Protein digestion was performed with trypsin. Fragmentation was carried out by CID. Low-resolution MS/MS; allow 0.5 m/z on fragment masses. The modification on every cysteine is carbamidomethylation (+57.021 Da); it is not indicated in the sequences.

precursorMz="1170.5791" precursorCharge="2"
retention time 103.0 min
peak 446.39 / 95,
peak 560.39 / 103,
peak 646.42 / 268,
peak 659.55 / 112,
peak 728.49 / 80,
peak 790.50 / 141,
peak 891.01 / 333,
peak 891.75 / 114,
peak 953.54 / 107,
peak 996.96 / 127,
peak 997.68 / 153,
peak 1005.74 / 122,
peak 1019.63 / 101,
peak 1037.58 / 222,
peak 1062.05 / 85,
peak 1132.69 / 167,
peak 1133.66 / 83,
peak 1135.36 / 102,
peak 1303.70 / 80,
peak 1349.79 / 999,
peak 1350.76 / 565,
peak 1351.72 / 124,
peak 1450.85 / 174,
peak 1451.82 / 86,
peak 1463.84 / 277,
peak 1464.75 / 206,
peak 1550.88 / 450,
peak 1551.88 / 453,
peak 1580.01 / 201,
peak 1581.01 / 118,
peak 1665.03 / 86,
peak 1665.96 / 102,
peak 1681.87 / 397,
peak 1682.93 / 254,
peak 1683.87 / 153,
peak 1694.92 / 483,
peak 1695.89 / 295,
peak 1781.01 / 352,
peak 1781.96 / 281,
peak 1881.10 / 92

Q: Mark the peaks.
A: 446.39 = y4 | 646.42 = y6 | 1037.58 = y9 | 1349.79 = y12 | 1463.84 = y13 | 1550.88 = y14 | 1681.87 = y15 | 1781.01 = y16 | 891.01 = y16++ | 560.39 = b5 | 659.55 = b6 | 790.50 = b7 | 1303.70 = b12 | 1450.85 = b13 | 1580.01 = b14 | 1694.92 = b15 | 1005.74 = b18++ | 1019.63 = y9-H2O | 1350.76 = y12 iso1 | 1451.82 = b13 iso1 | 1464.75 = y13 iso1 | 1551.88 = y14 iso1 | 1581.01 = b14 iso1 | 1682.93 = y15 iso1 | 1695.89 = b15 iso1 | 1781.96 = y16 iso1

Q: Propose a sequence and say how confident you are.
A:
* FAELVVMSNPSKFEDAEDIAK - very high